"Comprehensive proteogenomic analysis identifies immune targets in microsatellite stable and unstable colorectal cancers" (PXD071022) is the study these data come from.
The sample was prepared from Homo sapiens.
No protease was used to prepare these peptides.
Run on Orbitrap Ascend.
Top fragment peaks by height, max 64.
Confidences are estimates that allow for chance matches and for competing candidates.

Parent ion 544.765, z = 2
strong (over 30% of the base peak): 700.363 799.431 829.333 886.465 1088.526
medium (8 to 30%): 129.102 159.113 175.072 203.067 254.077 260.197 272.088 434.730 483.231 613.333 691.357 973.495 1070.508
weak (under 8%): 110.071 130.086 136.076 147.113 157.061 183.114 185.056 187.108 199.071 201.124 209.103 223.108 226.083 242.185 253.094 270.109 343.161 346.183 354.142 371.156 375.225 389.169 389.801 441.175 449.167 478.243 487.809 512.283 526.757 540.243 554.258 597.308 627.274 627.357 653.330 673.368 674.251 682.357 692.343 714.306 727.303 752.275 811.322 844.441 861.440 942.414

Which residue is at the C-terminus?
K (lysine).

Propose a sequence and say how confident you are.
#1 DSSVSTHDLK, very strong, 99%

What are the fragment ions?
m/z 1088.526: precursor
m/z 700.363: y6
m/z 886.465: y8
m/z 829.333: b8
m/z 799.431: y7
m/z 260.197: y2
m/z 272.088: b3-H2O
m/z 973.495: y9
m/z 175.072: a2
m/z 159.113: internal-SV-CO
m/z 129.102: y1-H2O
m/z 613.333: y5
m/z 434.730: y8-H2O++
m/z 203.067: b2
m/z 441.175: internal-STHD
m/z 371.156: b4-H2O
m/z 512.283: y4
m/z 375.225: y3
m/z 130.086: y1-NH3
m/z 253.094: internal-HD
m/z 942.414: b9
m/z 478.243: y9-H2O++
m/z 147.113: y1
m/z 811.322: b8-H2O
m/z 185.056: b2-H2O
m/z 110.071: immonium H
m/z 389.169: b4
m/z 714.306: b7
m/z 354.142: internal-THD
m/z 682.357: y6-H2O
m/z 187.108: internal-SV
m/z 242.185: y2-H2O

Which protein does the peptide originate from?
Tyrosine-protein kinase JAK1 (JAK1, P23458), residues 258 to 267.

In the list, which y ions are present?
y1, y2, y3, y4, y5, y6, y7, y8 and y9.

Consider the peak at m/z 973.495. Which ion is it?
m/z 973.495 is due to y9, that is, the last 9 residues (SSVSTHDLK), charge 1+.

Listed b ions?
b2, b4, b7, b8 and b9.